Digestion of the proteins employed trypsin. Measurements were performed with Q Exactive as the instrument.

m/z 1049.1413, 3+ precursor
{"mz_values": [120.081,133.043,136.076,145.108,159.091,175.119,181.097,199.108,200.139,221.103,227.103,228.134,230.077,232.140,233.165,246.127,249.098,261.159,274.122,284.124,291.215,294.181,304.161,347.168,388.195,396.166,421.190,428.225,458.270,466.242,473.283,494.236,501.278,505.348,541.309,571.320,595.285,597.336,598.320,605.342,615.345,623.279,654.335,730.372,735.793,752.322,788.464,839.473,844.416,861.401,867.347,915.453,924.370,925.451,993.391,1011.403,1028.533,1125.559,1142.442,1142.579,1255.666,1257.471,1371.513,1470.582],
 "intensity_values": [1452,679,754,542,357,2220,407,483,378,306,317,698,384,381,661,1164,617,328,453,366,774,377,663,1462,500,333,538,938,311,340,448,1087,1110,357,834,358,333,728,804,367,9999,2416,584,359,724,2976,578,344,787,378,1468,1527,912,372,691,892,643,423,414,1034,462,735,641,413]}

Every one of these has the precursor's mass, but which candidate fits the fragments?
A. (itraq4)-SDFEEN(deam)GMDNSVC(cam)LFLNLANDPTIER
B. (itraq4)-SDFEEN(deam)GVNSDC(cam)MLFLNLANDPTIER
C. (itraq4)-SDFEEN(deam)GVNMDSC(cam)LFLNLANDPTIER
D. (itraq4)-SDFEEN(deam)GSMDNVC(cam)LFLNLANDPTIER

D.

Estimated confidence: secure, 99%
Annotated peaks:
120.081  Imm-F
133.043  Imm-C(cam)
145.108  tag ion
175.119  y1
181.097  int. PT-18
199.108  int. PT
200.139  int. LN-28
228.134  int. LN
230.077  int. DN
232.140  b1
233.165  int. LF-28
246.127  int. C(cam)L-28
261.159  int. LF
274.122  int. C(cam)L
304.161  y2
347.168  b2
421.190  int. C(cam)LF
466.242  a3
494.236  b3
595.285  a4
597.336  y5-18
598.320  y5-17
615.345  y5
623.279  b4
730.372  y6
752.322  b5
844.416  y7
867.347  b6
915.453  y8
924.370  b7
993.391  b8-18
1011.403  b8
1028.533  y9
1125.559  y10-17
1142.442  b9
1142.579  y10
1255.666  y11
1257.471  b10
1371.513  b11
1470.582  b12